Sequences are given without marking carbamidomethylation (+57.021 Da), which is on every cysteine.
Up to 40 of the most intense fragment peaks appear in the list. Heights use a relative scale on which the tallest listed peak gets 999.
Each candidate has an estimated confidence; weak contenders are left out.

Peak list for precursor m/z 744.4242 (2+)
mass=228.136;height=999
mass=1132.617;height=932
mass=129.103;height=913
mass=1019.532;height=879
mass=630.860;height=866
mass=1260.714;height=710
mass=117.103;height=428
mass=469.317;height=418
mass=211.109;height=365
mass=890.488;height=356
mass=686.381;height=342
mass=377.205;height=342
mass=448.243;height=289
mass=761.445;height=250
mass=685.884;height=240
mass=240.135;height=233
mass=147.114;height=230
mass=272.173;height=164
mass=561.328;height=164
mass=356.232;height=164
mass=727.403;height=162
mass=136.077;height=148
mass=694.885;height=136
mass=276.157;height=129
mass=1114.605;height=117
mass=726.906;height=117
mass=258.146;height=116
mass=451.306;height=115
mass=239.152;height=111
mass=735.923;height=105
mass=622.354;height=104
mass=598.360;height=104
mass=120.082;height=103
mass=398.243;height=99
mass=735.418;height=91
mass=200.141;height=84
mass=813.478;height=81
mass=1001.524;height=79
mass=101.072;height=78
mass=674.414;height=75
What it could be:
#1 VQKLEESLLATEK (confidence 99%)
Modifications: none
Theoretical neutral mass: 1486.8243 Da
Precursor mass error: +6.4 ppm
Intensity explained: 86%
Bonds covered: 12 of 12
Source protein: Kinesin-like protein KIF15 (KIF15, Q9NS87)
Protein positions: 956-968
Organism: Homo sapiens
Residues whose order the peaks leave open: none
Assignments: Imm-Q 101.072, y1-H2O 129.103, y1 147.114, a2 200.141, b2-NH3 211.109, b2 228.136, y2-H2O 258.146, y2 276.157, b3 356.232, y3 377.205, y4 448.243, b4-H2O 451.306, b4 469.317, y5 561.328, b5 598.360, y11++ 630.860, y6 674.414, y12-H2O++ 685.884, y12-NH3++ 686.381, y12++ 694.885, b6 727.403, p-H2O++ 735.418, p-H2O++ iso1 735.923, y7 761.445, y8 890.488, y9-H2O 1001.524, y9 1019.532, y10-H2O 1114.605, y10 1132.617, y11 1260.714

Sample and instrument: This one is from Homo sapiens. Sample conditions: extract: whole proteome; method: triplex SILAC (light/medium/heavy), basic reversed-phase fractionation, Q Exactive; silac mix: light DMSO, medium lenalidomide 1 uM, heavy lenalidomide 10 uM; fraction: 22. Protein cleavage by trypsin. Dissociation method: HCD.